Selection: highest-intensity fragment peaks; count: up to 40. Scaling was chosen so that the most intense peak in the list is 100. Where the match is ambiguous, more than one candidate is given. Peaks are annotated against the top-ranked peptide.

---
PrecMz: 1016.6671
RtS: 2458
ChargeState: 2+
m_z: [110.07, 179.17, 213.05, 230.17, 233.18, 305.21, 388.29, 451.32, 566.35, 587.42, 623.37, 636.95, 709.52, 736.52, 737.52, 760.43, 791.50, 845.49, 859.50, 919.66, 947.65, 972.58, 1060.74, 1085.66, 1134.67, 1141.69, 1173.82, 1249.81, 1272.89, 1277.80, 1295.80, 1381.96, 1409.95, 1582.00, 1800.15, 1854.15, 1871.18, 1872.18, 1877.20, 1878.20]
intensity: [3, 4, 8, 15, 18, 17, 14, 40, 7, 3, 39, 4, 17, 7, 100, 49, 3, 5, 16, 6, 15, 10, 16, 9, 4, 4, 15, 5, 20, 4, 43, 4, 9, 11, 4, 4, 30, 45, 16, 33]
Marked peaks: 451.32 [y1 +K[+304.2071]] | 566.35 [y2 +D] | 623.37 [y3 +G] | 760.43 [y4 +H] | 859.50 [y5 +V] | 972.58 [y6 +L] | 1085.66 [y7 +L] | 1295.80 [y9 +PI] | 737.52 [b1 +[+304.2071]-K[+304.2071]] | 947.65 [b3 +PI] | 1060.74 [b4 +L] | 1173.82 [b5 +L] | 587.42 [b5++] | 1272.89 [b6 +V] | 636.95 [b6++] | 1409.95 [b7 +H] | 1582.00 [b9 +GD] | 791.50 [b9++] | 1277.80 [y9-H2O] | 709.52 [a1] | 919.66 [a3] | 1381.96 [a7] | 110.07 [imm(H)] | 305.21 [tag ion]
What it could be:
  [+304.2071]-K[+304.2071]PILLVHGDK[+304.2071], probability 90%
PTMs: a TMTpro tag on the N-terminus, a TMTpro tag on K1 and a TMTpro tag on K10
Chemical formula: C76[13C]21H165N17[15N]6O22
Calculated monoisotopic mass: 2031.3026 Da
Mass error: +8.4 ppm
Cleavages seen: 8 of 9
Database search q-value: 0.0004
From protein: Tyrosyl-DNA phosphodiesterase 1 (TDP1, Q9NUW8)
Taxon: Homo sapiens
Neutral mass: 2031.320 Da
Order not fixed by the main ion series: P2-I3

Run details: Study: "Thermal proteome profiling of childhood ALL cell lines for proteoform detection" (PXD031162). Taxon: Homo sapiens. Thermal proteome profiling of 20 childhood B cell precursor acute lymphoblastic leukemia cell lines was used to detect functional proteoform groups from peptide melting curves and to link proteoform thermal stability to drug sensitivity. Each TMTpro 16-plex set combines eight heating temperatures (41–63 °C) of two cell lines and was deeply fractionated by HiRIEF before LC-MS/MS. Sample conditions: material: cells; health: childhood B cell precursor acute lymphoblastic leukemia; extract: soluble protein after heat treatment; fraction: 55. Peptides were generated by digestion with trypsin. Which instrument and fragmentation? Q Exactive HF and HCD.